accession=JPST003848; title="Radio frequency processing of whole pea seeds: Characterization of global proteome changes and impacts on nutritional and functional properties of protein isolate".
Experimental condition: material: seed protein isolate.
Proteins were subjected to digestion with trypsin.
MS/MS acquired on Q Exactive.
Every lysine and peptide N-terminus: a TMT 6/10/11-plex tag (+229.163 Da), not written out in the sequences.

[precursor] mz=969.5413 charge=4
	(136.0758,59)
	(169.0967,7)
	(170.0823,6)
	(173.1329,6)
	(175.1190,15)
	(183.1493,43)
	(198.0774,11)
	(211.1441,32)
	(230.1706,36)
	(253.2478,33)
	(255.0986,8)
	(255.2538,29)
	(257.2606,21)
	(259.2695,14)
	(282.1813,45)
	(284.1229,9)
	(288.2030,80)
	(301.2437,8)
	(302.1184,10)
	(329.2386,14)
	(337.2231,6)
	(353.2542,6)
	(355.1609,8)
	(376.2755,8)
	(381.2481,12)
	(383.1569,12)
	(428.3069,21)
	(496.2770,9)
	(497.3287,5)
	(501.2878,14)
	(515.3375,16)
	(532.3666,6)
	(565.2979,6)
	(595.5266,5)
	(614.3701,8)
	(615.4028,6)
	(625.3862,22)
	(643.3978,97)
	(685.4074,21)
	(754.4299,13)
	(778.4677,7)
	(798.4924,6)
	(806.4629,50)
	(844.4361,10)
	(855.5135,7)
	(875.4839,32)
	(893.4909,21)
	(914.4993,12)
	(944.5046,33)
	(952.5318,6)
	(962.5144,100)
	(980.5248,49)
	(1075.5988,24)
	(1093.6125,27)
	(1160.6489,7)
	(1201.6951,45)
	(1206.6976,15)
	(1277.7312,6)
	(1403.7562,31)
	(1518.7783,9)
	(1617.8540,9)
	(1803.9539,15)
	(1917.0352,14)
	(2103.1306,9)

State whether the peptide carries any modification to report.
None to report.

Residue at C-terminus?
R, arginine.

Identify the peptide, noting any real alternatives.
- VVSQYSSLLAPIAVDSVLSVVDSDKPNMVDLR, probability 0.99

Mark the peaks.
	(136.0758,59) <immonium Y>
	(169.0967,7) <internal AP>
	(170.0823,6) <unknown>
	(173.1329,6) <unknown>
	(175.1190,15) <y_1>
	(183.1493,43) <internal PI-CO>
	(198.0774,11) <unknown>
	(211.1441,32) <internal PI>
	(230.1706,36) <tag ion>
	(253.2478,33) <unknown>
	(255.0986,8) <unknown>
	(255.2538,29) <unknown>
	(257.2606,21) <unknown>
	(259.2695,14) <unknown>
	(282.1813,45) <internal LAP>
	(284.1229,9) <unknown>
	(288.2030,80) <y_2>
	(301.2437,8) <a_1>
	(302.1184,10) <unknown>
	(329.2386,14) <b_1>
	(337.2231,6) <unknown>
	(353.2542,6) <unknown>
	(355.1609,8) <unknown>
	(376.2755,8) <unknown>
	(381.2481,12) <internal PIAV>
	(383.1569,12) <unknown>
	(428.3069,21) <b_2>
	(496.2770,9) <internal PIAVD>
	(497.3287,5) <b_3-H2O>
	(501.2878,14) <unknown>
	(515.3375,16) <b_3>
	(532.3666,6) <unknown>
	(565.2979,6) <unknown>
	(595.5266,5) <unknown>
	(614.3701,8) <unknown>
	(615.4028,6) <a_4>
	(625.3862,22) <b_4-H2O>
	(643.3978,97) <b_4>
	(685.4074,21) <unknown>
	(754.4299,13) <unknown>
	(778.4677,7) <a_5>
	(798.4924,6) <unknown>
	(806.4629,50) <b_5>
	(844.4361,10) <y_7>
	(855.5135,7) <unknown>
	(875.4839,32) <b_6-H2O>
	(893.4909,21) <b_6>
	(914.4993,12) <unknown>
	(944.5046,33) <unknown>
	(952.5318,6) <a_7>
	(962.5144,100) <b_7-H2O>
	(980.5248,49) <b_7>
	(1075.5988,24) <b_8-H2O>
	(1093.6125,27) <b_8>
	(1160.6489,7) <unknown>
	(1201.6951,45) <y_8>
	(1206.6976,15) <b_9>
	(1277.7312,6) <b_10>
	(1403.7562,31) <y_10>
	(1518.7783,9) <y_11>
	(1617.8540,9) <y_12>
	(1803.9539,15) <y_14>
	(1917.0352,14) <y_15>
	(2103.1306,9) <y_17>